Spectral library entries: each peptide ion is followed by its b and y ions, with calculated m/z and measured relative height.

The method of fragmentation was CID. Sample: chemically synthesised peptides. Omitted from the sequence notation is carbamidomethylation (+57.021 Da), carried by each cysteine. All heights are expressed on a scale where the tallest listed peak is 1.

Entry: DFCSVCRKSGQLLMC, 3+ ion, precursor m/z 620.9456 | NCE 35
179.048 0.06 (y1)
263.103 0.01 (b2)
310.089 0.09 (y2)
423.133 0.03 (b3)
423.173 0.03 (y3)
463.186 0.02 (b7^2)
510.165 0.03 (b4)
527.234 0.03 (b8^2)
536.257 0.04 (y4)
599.261 0.21 (b10^2)
609.234 0.18 (b5)
663.290 0.03 (b11^2)
664.316 0.03 (y5)
676.336 0.04 (y11^2)
719.832 0.13 (b12^2)
719.852 0.13 (y12^2)
721.337 0.04 (y6)
769.264 0.04 (b6)
776.374 0.52 (b13^2)
799.867 0.13 (y13^2)
808.369 0.05 (y7)
841.894 1.00 (b14^2)
873.401 0.02 (y14^2)
925.365 0.01 (b7)
936.464 0.01 (y8)
1053.460 0.01 (b8)
1092.565 0.01 (y9)
1197.514 0.01 (b10)

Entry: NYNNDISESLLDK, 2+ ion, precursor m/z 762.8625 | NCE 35
262.140 0.10 (y2)
278.114 0.16 (b2)
375.224 0.18 (y3)
392.156 0.06 (b3)
488.308 0.09 (y4)
506.199 0.07 (b4)
510.266 0.01 (y9^2)
567.288 0.01 (y10^2)
575.340 0.28 (y5)
621.226 0.14 (b5)
624.309 0.09 (y11^2)
704.383 0.18 (y6)
705.841 0.30 (y12^2)
734.310 0.26 (b6)
791.415 1.00 (y7)
821.342 0.03 (b7)
904.499 0.30 (y8)
950.385 0.06 (b8)
1019.526 0.27 (y9)
1037.417 0.03 (b9)
1133.568 0.35 (y10)
1150.501 0.07 (b10)
1247.611 0.84 (y11)
1263.585 0.10 (b11)
1378.612 0.07 (b12)

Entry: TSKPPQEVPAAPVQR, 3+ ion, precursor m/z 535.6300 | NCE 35
152.092 0.01 (y2^2)
159.095 0.01 (b3^2)
175.119 0.01 (y1)
189.087 0.01 (b2)
250.153 0.02 (y4^2)
256.147 0.01 (b5^2)
285.672 0.01 (y5^2)
303.178 0.01 (y2)
317.182 0.04 (b3)
320.177 0.01 (b6^2)
321.190 0.01 (y6^2)
369.716 1.00 (y7^2)
384.698 0.09 (b7^2)
402.246 0.01 (y3)
414.235 0.01 (b4)
419.251 0.06 (y8^2)
434.232 0.49 (b8^2)
482.759 0.05 (b9^2)
499.299 0.15 (y4)
511.287 0.01 (b5)
518.277 0.19 (b10^2)
547.801 0.01 (y10^2)
553.796 0.09 (b11^2)
570.336 0.07 (y5)
596.328 0.01 (y11^2)
602.322 0.02 (b12^2)
639.346 0.02 (b6)
641.373 0.04 (y6)
644.854 0.03 (y12^2)
708.902 0.05 (y13^2)
715.886 0.01 (b14^2)
738.426 0.78 (y7)
752.418 0.01 (y14^2)
768.389 0.09 (b7)
837.494 0.01 (y8)
867.457 0.36 (b8)
966.537 0.01 (y9)
1035.547 0.01 (b10)
1106.584 0.01 (b11)

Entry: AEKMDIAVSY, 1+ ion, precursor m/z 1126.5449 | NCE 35
329.182 0.01 (b3)
368.182 0.01 (y3)
439.219 0.01 (y4)
460.222 0.04 (b4)
552.303 0.01 (y5)
575.249 0.12 (b5)
667.330 0.01 (y6)
688.333 0.33 (b6)
759.371 0.27 (b7)
798.370 0.01 (y7)
858.439 1.00 (b8)
926.465 0.10 (y8)
945.471 0.43 (b9)
1055.508 0.01 (y9)

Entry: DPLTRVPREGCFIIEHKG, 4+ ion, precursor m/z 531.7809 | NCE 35
157.417 0.01 (y4^3)
171.100 0.01 (y3^2)
195.111 0.01 (y5^3)
204.134 0.03 (y2)
213.087 0.02 (b2)
281.829 0.01 (y7^3)
292.164 0.06 (y5^2)
312.519 0.01 (b8^3)
326.171 0.01 (b3)
335.173 0.01 (y8^3)
341.193 0.10 (y3)
348.706 0.03 (y6^2)
354.180 0.01 (y9^3)
355.533 0.03 (b9^3)
374.540 0.01 (b10^3)
390.224 0.02 (b7^2)
397.194 0.02 (y10^3)
422.240 0.02 (y7^2)
427.219 0.03 (b4)
427.884 0.08 (b11^3)
449.228 0.02 (y11^3)
468.275 0.16 (b8^2)
470.236 0.17 (y4)
502.255 0.04 (y8^2)
514.601 0.15 (y13^3)
530.766 0.01 (y9^2)
532.796 0.01 (b9^2)
552.296 0.01 (b14^3)
561.307 0.03 (b10^2)
583.320 0.57 (y5)
595.287 0.18 (y10^2)
595.310 0.18 (b15^3)
600.318 0.06 (y15^3)
638.012 0.04 (y16^3)
641.322 0.52 (b11^2)
670.363 0.02 (y17^3)
673.338 0.05 (y11^2)
682.388 0.04 (b6)
683.695 0.13 (b17^3)
696.404 0.07 (y6)
714.856 1.00 (b12^2)
721.864 0.02 (y12^2)
771.398 0.37 (y13^2)
779.441 0.01 (b7)
827.940 0.05 (b14^2)
843.472 0.01 (y7)
849.449 0.01 (y14^2)
892.462 0.03 (b15^2)
935.542 0.01 (b8)
956.515 0.01 (y16^2)
1003.503 0.01 (y8)
1060.524 0.01 (y9)
1064.585 0.01 (b9)
1121.606 0.01 (b10)

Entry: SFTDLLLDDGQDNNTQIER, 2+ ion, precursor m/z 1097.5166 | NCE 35
304.162 0.01 (y2)
336.155 0.01 (b3)
417.246 0.26 (y3)
451.182 0.05 (b4)
545.304 0.18 (y4)
559.265 0.02 (y9^2)
564.266 0.11 (b5)
646.352 0.19 (y5)
677.350 0.33 (b6)
702.803 0.01 (y12^2)
759.345 0.04 (y13^2)
760.395 0.25 (y6)
790.435 0.33 (b7)
815.887 0.03 (y14^2)
872.429 0.13 (y15^2)
874.438 0.35 (y7)
905.461 0.29 (b8)
929.943 0.04 (y16^2)
980.466 0.08 (y17^2)
989.465 0.69 (y8)
1020.488 0.26 (b9)
1054.000 0.10 (y18^2)
1077.510 0.07 (b10)
1117.523 0.11 (y9)
1174.545 0.54 (y10)
1205.568 0.24 (b11)
1289.572 0.58 (y11)
1320.595 0.13 (b12)
1404.599 1.00 (y12)
1434.638 0.09 (b13)
1517.683 0.72 (y13)
1548.681 0.09 (b14)
1630.767 0.21 (y14)
1649.729 0.08 (b15)
1743.851 0.04 (y15)
1777.787 0.16 (b16)
1890.872 0.14 (b17)

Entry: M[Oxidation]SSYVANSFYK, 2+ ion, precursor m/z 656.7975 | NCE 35
235.075 0.24 (b2)
310.176 0.17 (y2)
322.107 0.06 (b3)
365.182 0.01 (y6^2)
414.716 0.02 (y7^2)
457.245 0.17 (y3)
485.170 0.10 (b4)
496.248 0.01 (y8^2)
544.277 0.18 (y4)
583.280 0.01 (y10^2)
584.238 0.28 (b5)
729.357 1.00 (y6)
769.319 0.05 (b7)
828.425 0.65 (y7)
856.351 0.05 (b8)
991.488 0.54 (y8)
1003.419 0.07 (b9)
1078.520 0.42 (y9)
1165.552 0.09 (y10)
1166.482 0.11 (b10)

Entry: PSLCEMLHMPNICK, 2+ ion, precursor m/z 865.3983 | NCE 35
298.176 0.01 (b3)
307.143 0.14 (y2)
420.228 0.05 (y3)
450.215 0.02 (y7^2)
458.207 0.04 (b4)
506.757 0.02 (y8^2)
534.270 0.09 (y4)
550.240 0.01 (b9^2)
572.277 0.02 (y9^2)
587.249 0.10 (b5)
631.323 0.90 (y5)
655.788 0.07 (b11^2)
712.330 0.07 (b12^2)
716.814 0.15 (y11^2)
718.290 0.15 (b6)
762.364 0.64 (y6)
773.356 0.30 (y12^2)
792.346 0.22 (b13^2)
816.872 0.25 (y13^2)
831.374 0.19 (b7)
899.423 0.51 (y7)
968.433 0.54 (b8)
1012.507 0.25 (y8)
1099.473 1.00 (b9)
1143.547 0.18 (y9)
1196.526 0.06 (b10)
1272.590 0.14 (y10)
1310.569 0.09 (b11)
1423.653 0.37 (b12)
1432.620 0.07 (y11)
1545.704 0.02 (y12)
1583.684 0.06 (b13)
1632.736 0.01 (y13)

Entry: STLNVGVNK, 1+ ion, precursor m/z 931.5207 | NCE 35
261.156 0.04 (y2)
360.224 0.14 (y3)
416.214 0.10 (b4)
417.246 1.00 (y4)
515.282 0.26 (b5)
516.314 0.52 (y5)
572.304 0.18 (b6)
630.357 0.49 (y6)
671.372 0.34 (b7)
743.441 0.51 (y7)
785.415 0.24 (b8)
844.489 0.04 (y8)

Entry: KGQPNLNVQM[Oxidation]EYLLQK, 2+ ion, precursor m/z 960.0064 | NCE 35
275.171 0.09 (y2)
314.182 0.22 (b3)
388.255 0.51 (y3)
411.235 0.05 (b4)
426.240 0.02 (b8^2)
490.270 0.09 (b9^2)
501.340 0.51 (y4)
525.278 0.14 (b5)
563.787 0.08 (b10^2)
584.308 0.04 (y9^2)
628.309 0.22 (b11^2)
638.362 0.38 (b6)
641.329 0.02 (y10^2)
664.403 0.63 (y5)
697.871 0.16 (y11^2)
709.840 0.25 (b12^2)
752.405 0.39 (b7)
766.382 0.86 (b13^2)
793.445 0.23 (y6)
803.419 0.69 (y13^2)
851.473 0.65 (b8)
867.448 0.19 (y14^2)
886.954 0.50 (b15^2)
940.481 0.33 (y7)
979.532 0.50 (b9)
1068.539 0.49 (y8)
1126.567 0.15 (b10)
1167.608 0.40 (y9)
1255.610 0.47 (b11)
1281.651 0.58 (y10)
1394.735 0.23 (y11)
1418.673 0.48 (b12)
1508.778 0.07 (y12)
1531.757 0.73 (b13)
1605.830 1.00 (y13)
1644.841 0.95 (b14)
1772.900 0.10 (b15)
1790.911 0.12 (y15)

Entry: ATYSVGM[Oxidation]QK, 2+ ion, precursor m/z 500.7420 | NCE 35
147.113 0.01 (y1)
173.092 0.07 (b2)
240.118 0.01 (y4^2)
275.171 0.03 (y2)
289.652 0.01 (y5^2)
333.168 0.01 (y6^2)
336.155 0.03 (b3)
414.700 0.95 (y7^2)
422.207 0.12 (y3)
423.187 0.15 (b4)
465.223 0.06 (y8^2)
479.228 1.00 (y4)
522.256 0.14 (b5)
578.297 0.25 (y5)
579.277 0.10 (b6)
665.329 0.39 (y6)
726.313 0.03 (b7)
828.392 0.39 (y7)
854.371 0.03 (b8)
929.440 0.01 (y8)

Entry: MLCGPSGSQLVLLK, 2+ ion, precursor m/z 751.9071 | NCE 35
245.132 0.02 (b2)
260.197 0.03 (y2)
373.281 0.14 (y3)
405.162 0.11 (b3)
429.276 0.01 (y8^2)
462.184 0.05 (b4)
472.349 0.04 (y4)
521.319 0.07 (y10^2)
549.830 0.01 (y11^2)
559.237 0.01 (b5)
585.433 0.03 (y5)
629.845 1.00 (y12^2)
646.269 0.04 (b6)
686.387 0.08 (y13^2)
703.290 0.03 (b7)
713.492 0.03 (y6)
790.322 0.02 (b8)
800.524 0.05 (y7)
857.545 0.11 (y8)
918.381 0.01 (b9)
944.578 0.06 (y9)
1031.465 0.03 (b10)
1041.630 0.42 (y10)
1098.652 0.49 (y11)
1130.533 0.16 (b11)
1243.617 0.09 (b12)
1258.682 0.12 (y12)
1356.701 0.09 (b13)
1371.766 0.01 (y13)

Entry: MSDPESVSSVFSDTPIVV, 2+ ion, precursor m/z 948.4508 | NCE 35
330.239 0.01 (y3)
334.107 0.01 (b3)
427.292 0.10 (y4)
431.159 0.02 (b4)
528.339 0.07 (y5)
560.202 0.10 (b5)
643.366 0.02 (y6)
647.234 0.04 (b6)
730.398 0.20 (y7)
746.303 1.00 (b7)
833.335 0.20 (b8)
877.467 0.79 (y8)
920.367 0.20 (b9)
976.535 0.08 (y9)
1019.435 0.82 (b10)
1063.567 0.13 (y10)
1150.599 0.86 (y11)
1166.503 0.33 (b11)
1249.667 0.06 (y12)
1253.535 0.06 (b12)
1336.699 0.10 (y13)
1368.562 0.05 (b13)
1465.742 0.01 (y14)
1469.610 0.14 (b14)
1562.795 0.03 (y15)
1679.747 0.13 (b16)

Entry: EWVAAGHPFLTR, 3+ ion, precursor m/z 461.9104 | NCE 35
175.119 0.01 (y1)
195.129 0.01 (y3^2)
268.663 0.01 (y4^2)
276.167 0.01 (y2)
316.129 0.02 (b2)
317.190 0.01 (y5^2)
376.180 0.01 (b7^2)
385.719 0.02 (y6^2)
389.251 0.01 (y3)
414.230 1.00 (y7^2)
415.198 0.09 (b3)
424.706 0.01 (b8^2)
449.748 0.63 (y8^2)
485.267 0.59 (y9^2)
486.235 0.05 (b4)
498.240 0.01 (b9^2)
534.801 0.20 (y10^2)
554.782 0.01 (b10^2)
557.272 0.01 (b5)
605.306 0.01 (b11^2)
614.293 0.01 (b6)
627.841 0.01 (y11^2)
633.372 0.01 (y5)
751.352 0.01 (b7)
770.431 0.01 (y6)
827.452 0.01 (y7)
848.405 0.01 (b8)
898.489 0.01 (y8)